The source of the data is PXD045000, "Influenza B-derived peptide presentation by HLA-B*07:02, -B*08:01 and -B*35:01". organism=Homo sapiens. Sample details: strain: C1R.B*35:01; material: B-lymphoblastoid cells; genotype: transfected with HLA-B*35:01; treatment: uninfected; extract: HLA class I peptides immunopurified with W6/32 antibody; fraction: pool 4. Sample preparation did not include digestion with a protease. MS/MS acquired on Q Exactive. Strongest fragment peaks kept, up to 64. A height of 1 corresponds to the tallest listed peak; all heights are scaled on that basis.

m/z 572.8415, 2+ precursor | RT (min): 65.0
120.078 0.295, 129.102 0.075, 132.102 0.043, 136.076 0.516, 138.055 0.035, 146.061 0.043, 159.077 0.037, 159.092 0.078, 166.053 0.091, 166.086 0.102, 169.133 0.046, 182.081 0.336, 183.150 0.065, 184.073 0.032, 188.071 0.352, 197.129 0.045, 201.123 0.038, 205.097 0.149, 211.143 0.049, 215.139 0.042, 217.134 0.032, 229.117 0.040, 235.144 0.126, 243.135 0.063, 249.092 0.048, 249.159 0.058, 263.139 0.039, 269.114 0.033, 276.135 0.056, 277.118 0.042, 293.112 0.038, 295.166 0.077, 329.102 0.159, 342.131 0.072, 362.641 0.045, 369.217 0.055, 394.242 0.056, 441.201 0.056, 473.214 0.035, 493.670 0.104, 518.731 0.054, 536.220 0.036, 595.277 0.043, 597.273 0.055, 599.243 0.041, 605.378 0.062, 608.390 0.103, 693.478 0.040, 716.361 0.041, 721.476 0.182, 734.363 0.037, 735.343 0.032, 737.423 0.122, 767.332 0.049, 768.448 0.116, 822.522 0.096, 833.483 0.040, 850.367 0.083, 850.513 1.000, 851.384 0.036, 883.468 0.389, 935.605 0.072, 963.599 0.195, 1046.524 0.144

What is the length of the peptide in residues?
It has 9 residues.

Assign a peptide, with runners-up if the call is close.
1) LPRLQLELY: 98%

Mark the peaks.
{"y1+": 182.081, "y2+": 295.166, "b2+": 211.143, "b5+": 608.390, "b6+": 721.476, "b7+": 850.513, "b8+": 963.599, "b7-NH3+": 833.483, "a2+": 183.150, "a6+": 693.478, "a7+": 822.522, "a8+": 935.605, "imm. Y": 136.076}

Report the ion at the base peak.
That's b7+ at m/z 850.513, in other words the first 7 residues (LPRLQLE), charge 1+.

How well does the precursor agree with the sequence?
The deviation from the calculated m/z of 572.8399 is +2.8 ppm.